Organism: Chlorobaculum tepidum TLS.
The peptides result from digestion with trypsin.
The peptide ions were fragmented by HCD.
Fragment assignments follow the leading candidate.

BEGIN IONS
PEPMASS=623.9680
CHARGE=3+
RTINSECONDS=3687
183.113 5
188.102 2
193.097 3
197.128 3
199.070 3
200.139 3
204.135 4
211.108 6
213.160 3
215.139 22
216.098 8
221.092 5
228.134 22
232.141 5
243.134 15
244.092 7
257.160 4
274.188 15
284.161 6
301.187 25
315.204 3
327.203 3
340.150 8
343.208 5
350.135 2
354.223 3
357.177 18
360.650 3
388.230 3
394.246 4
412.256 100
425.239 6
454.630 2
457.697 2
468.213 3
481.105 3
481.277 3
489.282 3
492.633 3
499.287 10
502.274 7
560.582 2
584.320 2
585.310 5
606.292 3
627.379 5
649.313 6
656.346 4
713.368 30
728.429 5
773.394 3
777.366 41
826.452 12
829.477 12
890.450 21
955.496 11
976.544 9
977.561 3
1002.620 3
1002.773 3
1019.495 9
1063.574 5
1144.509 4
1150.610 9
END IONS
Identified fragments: 204.14 = y2 +GK, 301.19 = y3 +P, 499.29 = y5 +PT, 627.38 = y6 +K, 728.43 = y7 +T, 829.48 = y8 +T, 976.54 = y9 +F, 1063.57 = y10 +S, 1150.61 = y11 +S, 243.13 = b2 +LE, 357.18 = b3 +N, 284.16 = y3-NH3, 481.28 = y5-H2O, 340.15 = b3-NH3, 215.14 = a2, 327.20 = int TKP
Best hit: LENTDM[Oxidation]SSFTTKPTPGK - 99%
Monoisotopic mass: 1868.8826 Da
Mass error: -0.2 ppm
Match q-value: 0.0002
Precursor neutral mass: 1868.882 Da
Peptide ends: one end was not made by the enzyme
Residues whose order the peaks leave open: L1-E2, T4-M6, P13-T14, G16-K17